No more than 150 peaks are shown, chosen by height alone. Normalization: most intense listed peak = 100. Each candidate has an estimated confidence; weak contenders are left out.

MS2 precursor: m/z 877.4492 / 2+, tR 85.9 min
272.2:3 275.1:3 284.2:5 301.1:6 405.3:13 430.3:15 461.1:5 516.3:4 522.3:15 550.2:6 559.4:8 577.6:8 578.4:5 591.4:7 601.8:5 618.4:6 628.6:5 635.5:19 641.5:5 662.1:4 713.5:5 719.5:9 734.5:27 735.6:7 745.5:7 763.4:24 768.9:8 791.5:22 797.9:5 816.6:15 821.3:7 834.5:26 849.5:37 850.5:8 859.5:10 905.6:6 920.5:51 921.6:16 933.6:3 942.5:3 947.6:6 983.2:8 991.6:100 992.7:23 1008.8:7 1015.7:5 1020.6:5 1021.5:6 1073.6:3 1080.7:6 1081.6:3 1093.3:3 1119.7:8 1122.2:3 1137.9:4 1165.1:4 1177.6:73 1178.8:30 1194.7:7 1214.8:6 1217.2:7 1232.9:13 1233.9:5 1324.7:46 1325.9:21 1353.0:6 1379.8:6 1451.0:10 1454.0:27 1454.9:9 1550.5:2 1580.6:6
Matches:
- ATKEFWAADVIFAER: 0.99
Mods: none | Chemical formula: C82H120N20O23 | Precursor mass error: +0.2 ppm | Share of listed intensity explained: 75% | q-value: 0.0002 | Observed mass: 1752.884 Da
Explained peaks: 991.6 is y9+ | 1177.6 is y10+ | 920.5 is y8+ | 1324.7 is y11+ | 849.5 is y7+ | 1178.8 is y10+ 13C | 1454.0 is y12+ | 734.5 is y6+ | 834.5 is b7+ | 763.4 is b6+ | 992.7 is y9+ 13C | 791.5 is y13++ | 635.5 is y5+ | 921.6 is y8+ 13C | 430.3 is b4+ | 522.3 is y4+ | 816.6 is b7-H2O+ | 1232.9 is b11+ | 1451.0 is b13+ | 1454.9 is y12+ 13C | 559.4 is b5-H2O+ | 577.6 is b5+ | 1119.7 is b10+ | 850.5 is y7+ 13C | 745.5 is b6-H2O+ | 618.4 is y5-NH3+ | 1214.8 is b11-H2O+ | 301.1 is b3+ | 905.6 is b8+ | 1379.8 is b12+ | 1020.6 is b9+ | 284.2 is b3-NH3+ | 461.1 is y8++ | 1233.9 is b11+ 13C

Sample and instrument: Enzyme: trypsin. The fragment scans are low resolution (about ±0.5 m/z).